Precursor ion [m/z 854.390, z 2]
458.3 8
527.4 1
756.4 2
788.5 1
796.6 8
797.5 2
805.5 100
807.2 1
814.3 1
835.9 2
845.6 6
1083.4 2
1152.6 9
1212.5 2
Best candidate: (+229.16)-TINHQMES(+79.97)PGER
Estimated probability: 0.60
Observed mass: 1706.765 Da
Fragment ions: 458.3: y4 | 527.4: y5-H3PO4 | 805.5: parent-H3PO4^2 | 845.6: parent-H2O^2 | 1083.4: b7 | 1152.6: b8-H3PO4

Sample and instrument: This one is from Mus musculus. Sample details: material: striatum; treatment: L-DOPA; extract: phosphopeptide enrichment (Fe-NTA). Peptides were generated by digestion with trypsin. Measured on Orbitrap Fusion (CID). Low-resolution MS/MS; allow 0.5 m/z on fragment masses.